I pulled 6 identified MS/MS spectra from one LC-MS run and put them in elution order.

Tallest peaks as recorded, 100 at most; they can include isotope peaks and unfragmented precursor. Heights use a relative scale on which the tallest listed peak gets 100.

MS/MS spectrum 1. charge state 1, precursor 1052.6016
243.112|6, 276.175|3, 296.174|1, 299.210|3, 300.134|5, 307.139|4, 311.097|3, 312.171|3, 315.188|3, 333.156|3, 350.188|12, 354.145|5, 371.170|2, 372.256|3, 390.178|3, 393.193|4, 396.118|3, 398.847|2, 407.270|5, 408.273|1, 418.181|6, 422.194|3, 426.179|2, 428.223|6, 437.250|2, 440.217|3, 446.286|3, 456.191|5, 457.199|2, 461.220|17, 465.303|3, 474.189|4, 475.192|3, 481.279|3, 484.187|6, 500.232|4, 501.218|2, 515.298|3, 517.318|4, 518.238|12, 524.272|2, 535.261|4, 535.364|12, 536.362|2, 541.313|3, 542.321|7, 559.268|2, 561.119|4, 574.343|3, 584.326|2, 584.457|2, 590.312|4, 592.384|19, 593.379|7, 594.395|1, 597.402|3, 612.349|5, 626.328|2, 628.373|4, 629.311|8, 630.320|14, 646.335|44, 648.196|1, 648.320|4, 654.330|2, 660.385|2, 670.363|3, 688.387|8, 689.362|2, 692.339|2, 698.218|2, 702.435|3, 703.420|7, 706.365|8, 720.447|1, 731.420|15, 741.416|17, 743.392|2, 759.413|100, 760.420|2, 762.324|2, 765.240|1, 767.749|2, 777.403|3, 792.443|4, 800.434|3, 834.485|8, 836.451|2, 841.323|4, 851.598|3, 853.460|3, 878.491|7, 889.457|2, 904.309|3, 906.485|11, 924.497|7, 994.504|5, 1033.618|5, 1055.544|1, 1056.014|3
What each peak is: internal NQ 243.112, y2-H2O 276.175, internal GKI 299.210, internal NQG 300.134, b3 333.156, internal FNQ 390.178, y3 407.270, y3 iso1 408.273, internal NQGK 428.223, b4 461.220, b5-H2O 500.232, b5-NH3 501.218, b5 518.238, y4 535.364, y4 iso1 536.362, y5 592.384, y5 iso1 593.379, b6-NH3 629.311, b6 646.335, y6-NH3 703.420, y6 720.447, a7 731.420, b7-H2O 741.416, b7 759.413, b7 iso1 760.420, y7 834.485, a8 878.491, b8-NH3 889.457, b8 906.485
Call: AFNQGKIFK [99%]
Formula: C50H77N13O12; Theoretical neutral mass: 1051.5815 Da; Precursor mass error: +12.2 ppm; Order not fixed by the main ion series: A1-F2

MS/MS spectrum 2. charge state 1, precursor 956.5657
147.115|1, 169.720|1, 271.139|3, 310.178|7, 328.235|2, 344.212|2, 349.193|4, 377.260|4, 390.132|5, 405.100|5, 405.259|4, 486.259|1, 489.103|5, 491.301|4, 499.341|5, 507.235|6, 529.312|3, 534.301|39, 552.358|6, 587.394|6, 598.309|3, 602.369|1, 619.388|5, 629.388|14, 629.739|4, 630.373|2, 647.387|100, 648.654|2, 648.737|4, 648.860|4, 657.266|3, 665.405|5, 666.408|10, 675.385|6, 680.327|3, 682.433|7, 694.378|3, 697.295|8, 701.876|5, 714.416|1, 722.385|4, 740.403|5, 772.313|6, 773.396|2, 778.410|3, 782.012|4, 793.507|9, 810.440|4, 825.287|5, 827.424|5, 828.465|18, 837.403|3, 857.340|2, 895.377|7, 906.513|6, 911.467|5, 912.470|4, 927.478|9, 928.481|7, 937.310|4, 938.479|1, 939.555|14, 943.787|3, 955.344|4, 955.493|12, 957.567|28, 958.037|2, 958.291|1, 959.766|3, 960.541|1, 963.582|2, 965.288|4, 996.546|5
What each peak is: y1 147.115, y2 310.178, b3 349.193, b5 534.301, a6 619.388, b6-H2O 629.388, b6-NH3 630.373, b6 647.387, y6 665.405, y7 793.507, b7 810.440, parent-NH3 939.555
Call: YKGGKIYK [99%]
Formula: C46H73N11O11; Theoretical neutral mass: 955.5491 Da; Precursor mass error: +9.7 ppm; Order not fixed by the main ion series: G4-K5

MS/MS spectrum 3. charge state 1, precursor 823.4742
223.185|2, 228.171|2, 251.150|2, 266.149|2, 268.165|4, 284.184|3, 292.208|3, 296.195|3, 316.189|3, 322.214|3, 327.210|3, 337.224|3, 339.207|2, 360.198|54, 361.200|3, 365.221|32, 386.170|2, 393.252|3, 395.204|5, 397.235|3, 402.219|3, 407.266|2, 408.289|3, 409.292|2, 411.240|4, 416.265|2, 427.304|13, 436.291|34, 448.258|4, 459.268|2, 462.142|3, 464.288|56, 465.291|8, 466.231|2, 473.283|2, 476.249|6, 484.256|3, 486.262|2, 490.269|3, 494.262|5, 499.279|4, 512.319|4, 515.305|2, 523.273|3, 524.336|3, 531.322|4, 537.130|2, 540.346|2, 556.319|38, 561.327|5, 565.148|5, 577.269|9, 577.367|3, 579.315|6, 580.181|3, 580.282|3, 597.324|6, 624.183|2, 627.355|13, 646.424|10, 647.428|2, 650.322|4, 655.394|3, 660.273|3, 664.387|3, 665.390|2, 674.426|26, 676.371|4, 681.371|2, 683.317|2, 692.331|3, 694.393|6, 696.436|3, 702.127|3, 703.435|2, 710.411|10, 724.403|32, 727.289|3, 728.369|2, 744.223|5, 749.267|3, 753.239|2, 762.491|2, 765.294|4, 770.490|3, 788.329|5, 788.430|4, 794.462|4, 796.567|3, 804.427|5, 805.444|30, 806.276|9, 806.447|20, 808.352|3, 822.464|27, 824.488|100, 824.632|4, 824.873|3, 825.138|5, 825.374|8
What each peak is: internal PAP 266.149, b3 268.165, a4 337.224, y3 360.198, y3 iso1 361.200, b4 365.221, internal PVPL 407.266, a5 436.291, y4 459.268, b5 464.288, b5 iso1 465.291, y5 556.319, b6 561.327, y6 627.355, a7 646.424, a7 iso1 647.428, b7 674.426, y7 724.403, parent-H2O 805.444, parent-H2O iso1 806.447
Call: VPAPVPLM [99%]
Formula: C39H66N8O9S; Theoretical neutral mass: 822.4673 Da; Precursor mass error: -0.5 ppm; Order not fixed by the main ion series: none

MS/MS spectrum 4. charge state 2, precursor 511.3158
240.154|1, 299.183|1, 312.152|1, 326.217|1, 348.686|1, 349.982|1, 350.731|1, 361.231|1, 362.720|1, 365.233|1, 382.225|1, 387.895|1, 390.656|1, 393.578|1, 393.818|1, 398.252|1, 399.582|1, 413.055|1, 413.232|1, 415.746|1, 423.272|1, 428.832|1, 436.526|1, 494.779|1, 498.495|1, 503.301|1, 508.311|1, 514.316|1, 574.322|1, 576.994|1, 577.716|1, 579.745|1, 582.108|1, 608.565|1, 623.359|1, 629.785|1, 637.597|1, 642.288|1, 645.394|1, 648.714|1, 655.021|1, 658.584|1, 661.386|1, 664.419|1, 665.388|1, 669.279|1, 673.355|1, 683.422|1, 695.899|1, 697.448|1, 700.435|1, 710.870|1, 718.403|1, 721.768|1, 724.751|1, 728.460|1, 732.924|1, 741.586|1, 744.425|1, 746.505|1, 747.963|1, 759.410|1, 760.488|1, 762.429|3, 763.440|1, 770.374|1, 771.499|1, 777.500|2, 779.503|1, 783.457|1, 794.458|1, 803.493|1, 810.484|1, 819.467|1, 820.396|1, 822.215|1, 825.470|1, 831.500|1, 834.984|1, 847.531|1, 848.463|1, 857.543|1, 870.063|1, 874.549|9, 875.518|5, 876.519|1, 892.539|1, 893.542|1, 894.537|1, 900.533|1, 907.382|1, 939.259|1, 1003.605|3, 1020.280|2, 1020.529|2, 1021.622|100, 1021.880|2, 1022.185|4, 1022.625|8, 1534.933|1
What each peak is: y4 508.311, b4 514.316, b5 661.386, y5 664.419, b6-H2O 744.425, b6 762.429, b6 iso1 763.440, y6 777.500, y7 874.549, b7 875.518, b7 iso1 876.519, parent 1021.622, parent iso1 1022.625
Call: FPLRFTLK [90%]
Formula: C51H80N12O10; Theoretical neutral mass: 1020.6120 Da; Precursor mass error: +4.9 ppm; Order not fixed by the main ion series: none

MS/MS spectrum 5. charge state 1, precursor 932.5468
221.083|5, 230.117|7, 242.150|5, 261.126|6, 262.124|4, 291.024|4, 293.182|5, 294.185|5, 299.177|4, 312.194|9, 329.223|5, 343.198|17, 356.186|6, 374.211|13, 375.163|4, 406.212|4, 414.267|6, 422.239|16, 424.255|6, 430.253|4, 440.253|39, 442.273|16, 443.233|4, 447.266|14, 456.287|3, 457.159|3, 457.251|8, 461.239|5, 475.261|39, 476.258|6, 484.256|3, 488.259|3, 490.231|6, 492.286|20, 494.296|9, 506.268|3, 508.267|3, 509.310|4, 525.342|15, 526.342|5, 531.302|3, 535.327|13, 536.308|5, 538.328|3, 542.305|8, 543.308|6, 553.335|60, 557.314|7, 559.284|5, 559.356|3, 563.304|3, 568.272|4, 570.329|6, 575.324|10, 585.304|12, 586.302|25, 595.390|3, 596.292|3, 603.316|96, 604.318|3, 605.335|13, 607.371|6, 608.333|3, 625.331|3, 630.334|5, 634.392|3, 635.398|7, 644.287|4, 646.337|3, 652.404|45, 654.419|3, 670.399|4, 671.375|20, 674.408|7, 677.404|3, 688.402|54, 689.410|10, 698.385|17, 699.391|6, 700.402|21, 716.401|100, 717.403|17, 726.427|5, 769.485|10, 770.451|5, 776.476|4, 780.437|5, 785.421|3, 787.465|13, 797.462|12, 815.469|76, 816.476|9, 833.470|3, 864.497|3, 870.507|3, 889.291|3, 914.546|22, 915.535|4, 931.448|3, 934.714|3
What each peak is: internal TQ 230.117, internal QL 242.150, b2 261.126, internal PLT-H2O 294.185, internal PLT 312.194, internal LTQ 343.198, b3 374.211, internal PLTQ 440.253, internal TQLV 442.273, a4 447.266, internal LTQL 456.287, b4-H2O 457.251, b4 475.261, b4 iso1 476.258, internal PLTQL 553.335, y5 559.356, a5 575.324, b5-H2O 585.304, b5-NH3 586.302, b5 603.316, b5 iso1 604.318, internal PLTQLV 652.404, y6-H2O 654.419, a6 688.402, a6 iso1 689.410, b6-H2O 698.385, b6-H2O iso1 699.391, b6 716.401, b6 iso1 717.403, y7 769.485, b7-H2O 797.462, b7 815.469, b7 iso1 816.476, parent-H2O 914.546, parent-NH3 915.535
Call: YPLTQLVV [99%]
Formula: C45H73N9O12; Theoretical neutral mass: 931.5379 Da; Precursor mass error: +1.8 ppm; Order not fixed by the main ion series: none

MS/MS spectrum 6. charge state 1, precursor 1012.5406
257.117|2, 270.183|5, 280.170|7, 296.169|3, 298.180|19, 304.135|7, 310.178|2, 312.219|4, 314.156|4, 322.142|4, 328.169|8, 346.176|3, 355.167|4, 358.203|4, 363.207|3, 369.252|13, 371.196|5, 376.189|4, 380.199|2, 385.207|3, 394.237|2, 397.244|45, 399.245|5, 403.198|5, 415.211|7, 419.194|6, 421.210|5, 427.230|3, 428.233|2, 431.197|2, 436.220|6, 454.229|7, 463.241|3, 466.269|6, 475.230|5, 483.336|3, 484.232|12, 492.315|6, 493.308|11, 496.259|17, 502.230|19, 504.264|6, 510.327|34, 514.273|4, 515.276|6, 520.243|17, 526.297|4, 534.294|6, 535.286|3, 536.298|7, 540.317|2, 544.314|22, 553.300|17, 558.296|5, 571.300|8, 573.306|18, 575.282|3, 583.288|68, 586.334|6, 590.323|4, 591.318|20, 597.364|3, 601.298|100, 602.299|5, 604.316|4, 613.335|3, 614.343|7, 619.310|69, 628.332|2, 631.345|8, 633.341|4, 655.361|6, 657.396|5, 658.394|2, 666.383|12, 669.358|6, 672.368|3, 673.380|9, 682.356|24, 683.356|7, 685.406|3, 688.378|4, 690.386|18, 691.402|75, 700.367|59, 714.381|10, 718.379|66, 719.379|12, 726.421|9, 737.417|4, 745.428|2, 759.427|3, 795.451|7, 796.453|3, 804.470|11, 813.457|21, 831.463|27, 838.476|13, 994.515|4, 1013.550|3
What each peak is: internal PTV-H2O 280.170, internal PTV 298.180, b3 322.142, internal FPT-H2O 328.169, internal FPT 346.176, y3 394.237, internal PTVV 397.244, b4 419.194, y4 493.308, b5-H2O 502.230, internal PTVVI 510.327, b5 520.243, a6 591.318, b6-H2O 601.298, b6-H2O iso1 602.299, b6 619.310, a7 690.386, y6 691.402, b7-H2O 700.367, b7 718.379, b7 iso1 719.379, b8-H2O 813.457, b8 831.463, y7 838.476, parent-H2O 994.515
Call: SSFPTVVIY [99%]
Formula: C49H73N9O14; Theoretical neutral mass: 1011.5277 Da; Precursor mass error: +5.6 ppm; Order not fixed by the main ion series: none

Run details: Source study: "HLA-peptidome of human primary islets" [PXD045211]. The sample is from Homo sapiens. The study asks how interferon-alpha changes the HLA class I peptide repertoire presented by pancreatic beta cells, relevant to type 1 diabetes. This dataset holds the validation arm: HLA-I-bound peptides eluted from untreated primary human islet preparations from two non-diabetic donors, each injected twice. Digestion protocol: none (no protease). Run on timsTOF SCP.